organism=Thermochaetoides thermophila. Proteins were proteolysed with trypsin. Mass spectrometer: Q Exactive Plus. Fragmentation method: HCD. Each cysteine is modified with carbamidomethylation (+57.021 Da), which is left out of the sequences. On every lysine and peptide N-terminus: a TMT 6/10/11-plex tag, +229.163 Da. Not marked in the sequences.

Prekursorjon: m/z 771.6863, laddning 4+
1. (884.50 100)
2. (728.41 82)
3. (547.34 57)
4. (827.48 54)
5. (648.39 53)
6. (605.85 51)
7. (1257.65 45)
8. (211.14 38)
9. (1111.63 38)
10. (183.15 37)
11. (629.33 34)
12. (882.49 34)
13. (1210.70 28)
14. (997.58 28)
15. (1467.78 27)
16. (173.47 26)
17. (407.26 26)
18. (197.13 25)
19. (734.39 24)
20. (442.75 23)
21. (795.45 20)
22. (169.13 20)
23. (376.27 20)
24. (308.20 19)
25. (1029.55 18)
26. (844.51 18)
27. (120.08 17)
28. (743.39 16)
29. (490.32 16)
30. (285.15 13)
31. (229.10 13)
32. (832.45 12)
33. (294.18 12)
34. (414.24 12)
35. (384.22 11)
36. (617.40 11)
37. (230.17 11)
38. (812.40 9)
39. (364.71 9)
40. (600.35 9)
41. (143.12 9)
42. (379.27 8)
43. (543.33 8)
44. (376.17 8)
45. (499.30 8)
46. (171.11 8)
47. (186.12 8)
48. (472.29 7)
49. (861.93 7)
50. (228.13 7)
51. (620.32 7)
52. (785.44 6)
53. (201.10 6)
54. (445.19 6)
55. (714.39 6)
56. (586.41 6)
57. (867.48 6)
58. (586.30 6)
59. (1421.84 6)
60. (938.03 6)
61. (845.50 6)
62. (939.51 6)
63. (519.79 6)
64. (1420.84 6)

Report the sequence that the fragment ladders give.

The neutral mass is 3082.716 Da for the 4+ precursor at m/z 771.6863.

y series (read from the C-terminus; start 19.018, water plus a proton):
y1 376.27: +357.25 = K(+229.16)
y2 490.32: +114.05 = N
y3 547.34: +57.02 = G
y4 648.39: +101.05 = T
y5 795.45: +147.06 = F
y6 882.49: +87.04 = S
y7 1029.55: +147.06 = F
y9 1257.65: +228.10 = a gap, perhaps D + L/I, or E + V, or M + P, or N + N
y11 1467.78: +210.13 = a gap, perhaps L/I + P
Intact peptide (MH+) less the final y ion: 1615.94 = a gap (residues unknown)

Series: b; read from: N-terminus; start: a proton (1.007):
b2 472.29: +471.28 = a gap, perhaps E + L/I, or N + Q, after taking off the terminal +229.16
b3 543.33: +71.04 = A
b4 600.35: +57.02 = G
b5 728.41: +128.06 = Q
b6 827.48: +99.07 = V
b7 884.50: +57.02 = G
b8 997.58: +113.08 = L/I
b9 1111.63: +114.05 = N
b10 1210.70: +99.07 = V
b12 1420.84: +210.14 = a gap, perhaps L/I + P

Joining the ladders at b 1420.84 and y 1467.78: 196.11 = a gap, perhaps P + V

What the steps support is <471.28>AGQVGLNV<210.14><196.11><210.13><228.10>FSFTGNK; they leave the rest open. I and L are not distinguished.

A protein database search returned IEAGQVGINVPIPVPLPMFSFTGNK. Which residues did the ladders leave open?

- [+229.1629]-IE: calculated 471.290, observed 471.28
- PI: calculated 210.137, observed 210.14
- PV: calculated 196.121, observed 196.11
- PL: calculated 210.137, observed 210.13
- PM: calculated 228.093, observed 228.10
Calculated mass 3082.729 Da; observed 3082.716 Da.

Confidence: near certain
Ions assigned: b7 (884.50), b5 (728.41), y3 (547.34), b6 (827.48), y4 (648.39), y9 (1257.65), internal PI (211.14), b9 (1111.63), internal PI-CO (183.15), y9^2 (629.33), y6 (882.49), b10 (1210.70), b8 (997.58), y11 (1467.78), internal VPIP (407.26), internal VP (197.13), y11^2 (734.39), y5 (795.45), internal VP-CO (169.13), y1 (376.27), internal PIP (308.20), y7 (1029.55), immonium F (120.08), y2 (490.32), internal GQV (285.15), internal PM (229.10), y13^2 (832.45), internal PVP (294.18), internal VGIN (384.22), internal PIPVPL (617.40), tag ion (230.17), b4 (600.35), internal GI-CO (143.12), b3 (543.33), internal PMF (376.17), internal GI (171.11), b2 (472.29), internal QV (228.13), y9-H2O^2 (620.32), internal PM-CO (201.10), b7-NH3 (867.48), internal PLPMF (586.30), b12 isotope (1421.84), b12 (1420.84)